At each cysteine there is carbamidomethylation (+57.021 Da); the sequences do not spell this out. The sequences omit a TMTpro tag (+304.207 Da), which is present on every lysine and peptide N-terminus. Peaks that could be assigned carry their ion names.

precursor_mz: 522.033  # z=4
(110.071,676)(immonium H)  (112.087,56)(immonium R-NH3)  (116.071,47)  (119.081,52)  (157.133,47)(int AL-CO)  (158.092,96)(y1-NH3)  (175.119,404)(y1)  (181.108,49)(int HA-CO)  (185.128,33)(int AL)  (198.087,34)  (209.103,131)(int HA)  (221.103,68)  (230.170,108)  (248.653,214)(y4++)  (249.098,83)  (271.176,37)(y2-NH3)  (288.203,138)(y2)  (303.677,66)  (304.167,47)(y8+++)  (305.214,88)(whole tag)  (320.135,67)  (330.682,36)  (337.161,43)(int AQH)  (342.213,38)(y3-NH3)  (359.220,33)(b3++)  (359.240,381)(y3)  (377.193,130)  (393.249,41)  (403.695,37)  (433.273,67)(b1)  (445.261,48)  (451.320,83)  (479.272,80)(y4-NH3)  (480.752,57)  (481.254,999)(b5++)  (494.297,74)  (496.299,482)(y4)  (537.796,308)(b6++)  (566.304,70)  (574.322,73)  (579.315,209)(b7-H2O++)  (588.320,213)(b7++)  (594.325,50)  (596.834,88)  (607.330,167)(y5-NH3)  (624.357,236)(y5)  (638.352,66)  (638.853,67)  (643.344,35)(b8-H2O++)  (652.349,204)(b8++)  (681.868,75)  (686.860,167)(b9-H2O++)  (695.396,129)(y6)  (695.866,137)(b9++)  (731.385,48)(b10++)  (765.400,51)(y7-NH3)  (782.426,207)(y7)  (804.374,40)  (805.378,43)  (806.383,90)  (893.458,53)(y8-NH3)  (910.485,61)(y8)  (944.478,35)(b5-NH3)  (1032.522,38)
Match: QQREDITQSAQHALR, almost certain
Modified residues: only the fixed ones | Backbone bonds with an ion: 12 of 14 | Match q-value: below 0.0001 | Protein match: Interleukin enhancer-binding factor 3 (ILF3, Q12906) | Protein positions: 309-323 | Observed mass: 2084.103 Da | Residues the ladder does not order: Q2-R3, E4-D5

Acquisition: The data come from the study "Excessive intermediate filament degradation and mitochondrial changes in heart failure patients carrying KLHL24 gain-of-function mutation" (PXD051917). Organism(s): Homo sapiens. Protease used: trypsin. The fragmentation method was HCD, and the measurements were made on Orbitrap Exploris 480.